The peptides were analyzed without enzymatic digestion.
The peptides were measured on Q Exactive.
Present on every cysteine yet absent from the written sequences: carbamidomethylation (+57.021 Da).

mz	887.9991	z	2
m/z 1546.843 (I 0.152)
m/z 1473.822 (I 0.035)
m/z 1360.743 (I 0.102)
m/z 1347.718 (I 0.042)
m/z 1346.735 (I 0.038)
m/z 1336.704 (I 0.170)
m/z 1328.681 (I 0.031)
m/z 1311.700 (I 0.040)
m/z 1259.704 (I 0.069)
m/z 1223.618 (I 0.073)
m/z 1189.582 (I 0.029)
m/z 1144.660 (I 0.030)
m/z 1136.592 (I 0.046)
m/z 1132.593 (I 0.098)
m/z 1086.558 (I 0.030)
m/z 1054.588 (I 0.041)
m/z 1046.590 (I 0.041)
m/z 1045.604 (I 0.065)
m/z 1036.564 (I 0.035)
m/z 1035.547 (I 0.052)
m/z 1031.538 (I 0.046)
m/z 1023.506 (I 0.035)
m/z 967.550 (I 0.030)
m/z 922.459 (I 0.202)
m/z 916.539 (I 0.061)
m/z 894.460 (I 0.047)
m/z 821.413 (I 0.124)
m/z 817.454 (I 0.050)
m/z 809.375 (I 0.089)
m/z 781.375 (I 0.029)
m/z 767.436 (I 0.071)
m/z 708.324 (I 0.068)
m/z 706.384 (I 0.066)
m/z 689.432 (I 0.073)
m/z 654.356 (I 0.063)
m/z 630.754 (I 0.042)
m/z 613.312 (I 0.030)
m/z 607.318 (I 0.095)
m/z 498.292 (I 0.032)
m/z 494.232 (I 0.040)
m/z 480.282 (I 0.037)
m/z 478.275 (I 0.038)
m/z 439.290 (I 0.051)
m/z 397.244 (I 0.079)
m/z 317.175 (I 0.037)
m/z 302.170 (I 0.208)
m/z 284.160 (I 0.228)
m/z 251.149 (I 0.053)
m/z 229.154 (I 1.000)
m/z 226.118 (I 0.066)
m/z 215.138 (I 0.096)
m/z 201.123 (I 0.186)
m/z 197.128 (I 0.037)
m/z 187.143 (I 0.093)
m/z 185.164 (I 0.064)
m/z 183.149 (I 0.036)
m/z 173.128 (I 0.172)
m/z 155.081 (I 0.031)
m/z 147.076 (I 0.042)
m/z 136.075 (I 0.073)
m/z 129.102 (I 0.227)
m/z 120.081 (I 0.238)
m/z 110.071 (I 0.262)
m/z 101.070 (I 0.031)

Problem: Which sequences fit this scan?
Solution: SLTLTDVENLHLPLPL
Probability: 99%
Next best: -

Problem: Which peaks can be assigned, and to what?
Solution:
Imm-H: 110.071
a2: 173.128
LT-CO internal: 187.143
LT-H2O internal: 197.128
b2: 201.123
LT internal: 215.138
y2: 229.154
LH internal: 251.149
b3-H2O: 284.160
b3: 302.170
b4-H2O: 397.244
y4: 439.290
NLHL internal: 478.275
ENLH internal: 494.232
b5-H2O: 498.292
b6-H2O: 613.312
y6: 689.432
y9: 1045.604
b10: 1086.558
y10: 1144.660
b11: 1223.618
y11: 1259.704
b12: 1336.704
y12: 1360.743
y13: 1473.822
b14: 1546.843

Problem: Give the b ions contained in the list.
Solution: b2, b3, b10, b11, b12 and b14.

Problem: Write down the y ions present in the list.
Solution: y2, y4, y6, y9, y10, y11, y12 and y13.